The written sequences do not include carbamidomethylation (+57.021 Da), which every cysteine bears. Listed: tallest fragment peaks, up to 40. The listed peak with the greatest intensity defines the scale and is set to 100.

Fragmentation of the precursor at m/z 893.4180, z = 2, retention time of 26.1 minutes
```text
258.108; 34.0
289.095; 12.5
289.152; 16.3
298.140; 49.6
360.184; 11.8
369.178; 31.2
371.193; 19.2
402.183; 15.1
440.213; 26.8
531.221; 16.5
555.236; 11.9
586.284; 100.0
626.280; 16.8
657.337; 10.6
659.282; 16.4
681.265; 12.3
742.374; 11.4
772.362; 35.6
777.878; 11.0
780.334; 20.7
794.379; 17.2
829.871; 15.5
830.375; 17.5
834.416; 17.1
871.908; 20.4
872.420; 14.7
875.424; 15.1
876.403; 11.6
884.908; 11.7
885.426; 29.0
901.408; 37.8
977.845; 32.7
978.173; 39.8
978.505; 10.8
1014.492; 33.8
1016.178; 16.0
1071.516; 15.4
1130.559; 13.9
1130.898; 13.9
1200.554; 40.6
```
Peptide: DAALCQLELGEPEAAAQ (0.99)
Modified residues: only the fixed ones | Monoisotopic mass: 1784.8251 Da | Precursor error: -2.0 ppm | Share of listed intensity explained: 61% | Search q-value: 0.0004 | Precursor neutral mass: 1784.821 Da | Residues whose order the peaks leave open: D1-A3, P12-E13, A15-Q17
Matched peaks:
```text
258.108; 34.0 <b3+>
289.095; 12.5 <int(CQ)>
289.152; 16.3 <y3+>
298.140; 49.6 <int(PEA)>
360.184; 11.8 <y4+>
369.178; 31.2 <int(PEAA)>
371.193; 19.2 <b4+>
402.183; 15.1 <int(LCQ)>
440.213; 26.8 <int(PEAAA)>
531.221; 16.5 <b5+>
555.236; 11.9 <?>
586.284; 100.0 <y6+>
626.280; 16.8 <?>
657.337; 10.6 <?>
659.282; 16.4 <b6+>
681.265; 12.3 <?>
742.374; 11.4 <?>
772.362; 35.6 <b7+>
777.878; 11.0 <?>
780.334; 20.7 <?>
794.379; 17.2 <?>
829.871; 15.5 <?>
830.375; 17.5 <?>
834.416; 17.1 <?>
871.908; 20.4 <?>
872.420; 14.7 <?>
875.424; 15.1 <?>
876.403; 11.6 <?>
884.908; 11.7 <p-NH3++>
885.426; 29.0 <y9+>
901.408; 37.8 <b8+>
977.845; 32.7 <?>
978.173; 39.8 <?>
978.505; 10.8 <?>
1014.492; 33.8 <b9+>
1016.178; 16.0 <?>
1071.516; 15.4 <b10+>
1130.559; 13.9 <?>
1130.898; 13.9 <?>
1200.554; 40.6 <b11+>
```

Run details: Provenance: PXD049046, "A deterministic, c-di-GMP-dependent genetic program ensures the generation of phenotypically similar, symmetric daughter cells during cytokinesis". Biological source: Myxococcus xanthus. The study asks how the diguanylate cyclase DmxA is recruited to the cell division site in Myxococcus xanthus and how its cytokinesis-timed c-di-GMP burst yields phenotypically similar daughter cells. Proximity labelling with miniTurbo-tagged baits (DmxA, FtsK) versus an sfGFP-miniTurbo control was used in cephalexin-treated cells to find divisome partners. The sample: material: cells; treatment: biotin 100 µM and cephalexin 35 µg/ml; time: 4 h; medium: 1% CTT liquid medium; extract: streptavidin enrichment of biotinylated proteins, on-bead tryptic digest. The sample was digested using trypsin. Fragmentation by HCD; spectra measured on Orbitrap Exploris 480.